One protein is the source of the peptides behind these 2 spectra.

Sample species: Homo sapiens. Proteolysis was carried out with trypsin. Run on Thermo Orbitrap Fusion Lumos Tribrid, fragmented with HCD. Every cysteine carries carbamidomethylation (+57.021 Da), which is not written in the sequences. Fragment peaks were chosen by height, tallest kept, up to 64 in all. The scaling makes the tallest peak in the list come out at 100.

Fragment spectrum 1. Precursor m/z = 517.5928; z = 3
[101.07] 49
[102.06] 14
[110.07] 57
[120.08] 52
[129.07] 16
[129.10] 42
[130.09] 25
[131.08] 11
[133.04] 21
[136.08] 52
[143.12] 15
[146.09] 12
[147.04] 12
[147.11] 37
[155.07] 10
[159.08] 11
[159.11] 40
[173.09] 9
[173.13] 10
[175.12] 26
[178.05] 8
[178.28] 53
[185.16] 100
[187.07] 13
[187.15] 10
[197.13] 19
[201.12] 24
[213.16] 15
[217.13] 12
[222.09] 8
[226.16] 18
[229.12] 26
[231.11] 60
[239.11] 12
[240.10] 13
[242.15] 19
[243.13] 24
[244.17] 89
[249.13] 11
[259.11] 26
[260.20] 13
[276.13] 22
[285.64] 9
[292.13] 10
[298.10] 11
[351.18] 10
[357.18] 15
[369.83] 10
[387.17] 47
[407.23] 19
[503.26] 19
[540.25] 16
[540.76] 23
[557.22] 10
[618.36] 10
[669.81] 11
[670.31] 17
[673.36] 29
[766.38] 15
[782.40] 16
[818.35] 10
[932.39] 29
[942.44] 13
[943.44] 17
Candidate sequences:
1. VISATHCFIDYPK (confidence 99%)
Assigned peaks: imm(H) 110.07; imm(F) 120.08; y1-H2O 129.10; y1-NH3 130.09; imm(C(cam)) 133.04; imm(Y) 136.08; y1 147.11; a2 185.16; b2 213.16; y2-H2O 226.16; y2 244.17; y3 407.23; y8²⁺ 540.25; y11²⁺ 669.81; y11²⁺ M+1 670.31; y6 782.40; y7 942.44

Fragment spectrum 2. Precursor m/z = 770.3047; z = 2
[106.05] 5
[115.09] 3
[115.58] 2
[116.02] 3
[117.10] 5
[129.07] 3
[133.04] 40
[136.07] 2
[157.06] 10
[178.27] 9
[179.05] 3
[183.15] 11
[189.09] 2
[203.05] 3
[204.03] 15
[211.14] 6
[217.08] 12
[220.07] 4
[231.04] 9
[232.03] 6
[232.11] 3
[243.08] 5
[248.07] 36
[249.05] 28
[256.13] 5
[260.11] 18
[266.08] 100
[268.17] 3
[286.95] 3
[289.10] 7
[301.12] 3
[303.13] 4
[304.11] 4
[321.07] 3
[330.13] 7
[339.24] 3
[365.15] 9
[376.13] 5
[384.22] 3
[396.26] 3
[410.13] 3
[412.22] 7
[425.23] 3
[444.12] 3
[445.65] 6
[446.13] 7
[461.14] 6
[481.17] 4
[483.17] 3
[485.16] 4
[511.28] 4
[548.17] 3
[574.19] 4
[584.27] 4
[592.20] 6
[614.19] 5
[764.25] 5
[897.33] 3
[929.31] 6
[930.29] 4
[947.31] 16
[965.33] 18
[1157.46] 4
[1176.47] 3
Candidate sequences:
1. TDSCQGDSGGPLVCS (confidence 99%)
Assigned peaks: y1 106.05; imm(C(cam)) 133.04; int(PL-CO) 183.15; a2 189.09; int(PL) 211.14; b2 217.08; int(VC-CO) 232.11; y2-H2O 248.07; int(VC) 260.11; y2 266.08; int(GPL) 268.17; int(CQ) 289.10; int(QGD) 301.12; b3 304.11; y3 365.15; int(SCQ) 376.13; b4-H2O 446.13; int(CQGD) 461.14; b5-H2O 574.19; b5 592.20; b7 764.25; b10-H2O 947.31; b10 965.33; b12-H2O 1157.46

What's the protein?
Urokinase-type plasminogen activator (PLAU, P00749).

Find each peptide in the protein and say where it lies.
VISATHCFIDYPK (219-231), TDSCQGDSGGPLVCS (369-383).

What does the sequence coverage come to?
Sequence coverage is 6% (28 of 431 residues).